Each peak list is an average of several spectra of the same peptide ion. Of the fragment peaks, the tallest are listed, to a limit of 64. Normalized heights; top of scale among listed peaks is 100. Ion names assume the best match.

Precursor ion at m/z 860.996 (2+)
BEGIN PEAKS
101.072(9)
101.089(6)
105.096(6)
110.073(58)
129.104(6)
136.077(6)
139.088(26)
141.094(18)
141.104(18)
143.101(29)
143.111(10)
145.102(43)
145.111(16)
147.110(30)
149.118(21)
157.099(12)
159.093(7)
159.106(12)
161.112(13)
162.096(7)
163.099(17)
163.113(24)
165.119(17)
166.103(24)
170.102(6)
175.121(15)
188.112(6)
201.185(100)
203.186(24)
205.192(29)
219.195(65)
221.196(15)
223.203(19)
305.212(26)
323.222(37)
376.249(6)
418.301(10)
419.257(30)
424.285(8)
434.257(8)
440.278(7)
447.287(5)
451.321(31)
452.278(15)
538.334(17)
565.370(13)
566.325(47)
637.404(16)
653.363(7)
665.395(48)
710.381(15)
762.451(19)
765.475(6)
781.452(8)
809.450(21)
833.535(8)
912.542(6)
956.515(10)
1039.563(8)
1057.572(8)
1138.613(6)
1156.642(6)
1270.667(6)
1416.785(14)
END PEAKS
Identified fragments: b2 at 566.325 | y1 at 451.321 | b1 at 419.257 | whole tag at 305.212 | b5 at 809.450 | a2 at 538.334 | b4 at 710.381 | y2 at 565.370 | b6 at 956.515 | a5 at 781.452 | b7-H2O at 1039.563 | b7 at 1057.572 | b3 at 653.363 | b9 at 1270.667 | y5 at 912.542 | b8-H2O at 1138.613 | y4 at 765.475 | b8 at 1156.642
Matches:
* (+304.21)-NFSGVFTVNK(+304.21): 99%
Modifications: an iTRAQ 8-plex tag on the N-terminus and an iTRAQ 8-plex tag on K10; Formula: C65[13C]14H125N19[15N]2O21; Theoretical neutral mass: 1719.9769 Da; Cleavages seen: 9 of 9

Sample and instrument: The sample material stems from Escherichia coli. The spectra were recorded with HCD fragmentation.